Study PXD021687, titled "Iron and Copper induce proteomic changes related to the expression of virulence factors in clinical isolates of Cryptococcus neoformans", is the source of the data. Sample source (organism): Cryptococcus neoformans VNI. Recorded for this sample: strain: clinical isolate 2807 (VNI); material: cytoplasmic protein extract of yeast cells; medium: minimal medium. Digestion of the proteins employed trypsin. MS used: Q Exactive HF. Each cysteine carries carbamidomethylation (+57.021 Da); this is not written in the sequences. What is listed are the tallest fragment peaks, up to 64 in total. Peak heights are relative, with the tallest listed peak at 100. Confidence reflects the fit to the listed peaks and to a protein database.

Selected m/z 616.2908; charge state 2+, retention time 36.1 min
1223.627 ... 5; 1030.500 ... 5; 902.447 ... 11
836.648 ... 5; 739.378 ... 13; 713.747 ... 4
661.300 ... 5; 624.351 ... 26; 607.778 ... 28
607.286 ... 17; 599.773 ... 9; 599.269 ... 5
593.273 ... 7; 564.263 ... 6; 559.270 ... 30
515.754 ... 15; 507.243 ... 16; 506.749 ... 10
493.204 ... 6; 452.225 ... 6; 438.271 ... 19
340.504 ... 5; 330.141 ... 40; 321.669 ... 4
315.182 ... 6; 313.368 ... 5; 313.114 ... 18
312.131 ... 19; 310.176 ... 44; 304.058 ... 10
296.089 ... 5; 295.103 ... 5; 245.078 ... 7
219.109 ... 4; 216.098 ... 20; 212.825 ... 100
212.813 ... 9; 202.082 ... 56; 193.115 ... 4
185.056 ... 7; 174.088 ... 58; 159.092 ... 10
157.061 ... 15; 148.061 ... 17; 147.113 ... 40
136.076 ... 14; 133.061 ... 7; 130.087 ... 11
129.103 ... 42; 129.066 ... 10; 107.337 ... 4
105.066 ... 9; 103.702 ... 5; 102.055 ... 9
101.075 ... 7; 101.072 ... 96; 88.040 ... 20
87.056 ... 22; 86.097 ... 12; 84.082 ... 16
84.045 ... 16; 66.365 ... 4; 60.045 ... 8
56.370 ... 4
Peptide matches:
- NSQYDWKYK | 99%
Modifications: none; Formula: C57H78N14O17; Calculated monoisotopic mass: 1230.5669 Da; Error: +0.1 ppm; Bonds covered: 8 of 8; Species: Cryptococcus neoformans; Precursor neutral mass: 1230.567 Da
Assigned peaks:
1223.627 ... 5 unknown; 1030.500 ... 5 y7; 902.447 ... 11 y6
836.648 ... 5 unknown; 739.378 ... 13 y5; 713.747 ... 4 unknown
661.300 ... 5 unknown; 624.351 ... 26 y4; 607.778 ... 28 precursor-NH3++
607.286 ... 17 precursor-H2O++; 599.773 ... 9 unknown; 599.269 ... 5 unknown
593.273 ... 7 internal YDWK; 564.263 ... 6 unknown; 559.270 ... 30 y8++
515.754 ... 15 y7++; 507.243 ... 16 y7-NH3++; 506.749 ... 10 y7-H2O++
493.204 ... 6 b4; 452.225 ... 6 unknown; 438.271 ... 19 y3
340.504 ... 5 unknown; 330.141 ... 40 b3; 321.669 ... 4 unknown
315.182 ... 6 internal WK; 313.368 ... 5 unknown; 313.114 ... 18 b3-NH3
312.131 ... 19 b3-H2O; 310.176 ... 44 y2; 304.058 ... 10 unknown
296.089 ... 5 unknown; 295.103 ... 5 unknown; 245.078 ... 7 unknown
219.109 ... 4 unknown; 216.098 ... 20 internal SQ; 212.825 ... 100 unknown
212.813 ... 9 unknown; 202.082 ... 56 b2; 193.115 ... 4 unknown
185.056 ... 7 b2-NH3; 174.088 ... 58 a2; 159.092 ... 10 imm(W)
157.061 ... 15 unknown; 148.061 ... 17 unknown; 147.113 ... 40 y1
136.076 ... 14 imm(Y); 133.061 ... 7 unknown; 130.087 ... 11 y1-NH3
129.103 ... 42 y1-H2O; 129.066 ... 10 unknown; 107.337 ... 4 unknown
105.066 ... 9 unknown; 103.702 ... 5 unknown; 102.055 ... 9 unknown
101.075 ... 7 unknown; 101.072 ... 96 imm(Q); 88.040 ... 20 imm(D)
87.056 ... 22 a1; 86.097 ... 12 unknown; 84.082 ... 16 imm(K-NH3)
84.045 ... 16 imm(Q-NH3); 66.365 ... 4 unknown; 60.045 ... 8 imm(S)
56.370 ... 4 unknown